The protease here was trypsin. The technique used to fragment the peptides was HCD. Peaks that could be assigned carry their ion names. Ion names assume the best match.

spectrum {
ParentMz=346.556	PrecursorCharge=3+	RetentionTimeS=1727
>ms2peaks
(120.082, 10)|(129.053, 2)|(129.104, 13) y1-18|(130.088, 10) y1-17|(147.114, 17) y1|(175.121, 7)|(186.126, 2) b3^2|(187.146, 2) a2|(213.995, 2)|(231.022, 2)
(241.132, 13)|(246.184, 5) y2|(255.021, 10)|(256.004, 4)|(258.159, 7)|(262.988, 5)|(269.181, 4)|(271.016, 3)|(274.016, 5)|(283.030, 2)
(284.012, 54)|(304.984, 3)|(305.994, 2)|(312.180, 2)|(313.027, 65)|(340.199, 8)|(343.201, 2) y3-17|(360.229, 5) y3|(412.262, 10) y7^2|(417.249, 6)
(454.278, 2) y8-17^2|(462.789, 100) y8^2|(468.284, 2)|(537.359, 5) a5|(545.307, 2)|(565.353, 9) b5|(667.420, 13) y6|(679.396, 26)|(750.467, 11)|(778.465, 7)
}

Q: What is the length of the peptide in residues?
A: 9 residues.

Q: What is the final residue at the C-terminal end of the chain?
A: Lysine (K).

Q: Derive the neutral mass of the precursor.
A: M = (m/z − 1.00728) × 3 = 1036.646 Da.

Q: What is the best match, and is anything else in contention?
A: ITRPPINVK, probability 99%

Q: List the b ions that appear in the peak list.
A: b3 and b5.

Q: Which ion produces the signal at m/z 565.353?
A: The peak at m/z 565.353 belongs to b5, i.e. the first 5 residues (ITRPP), charge 1+.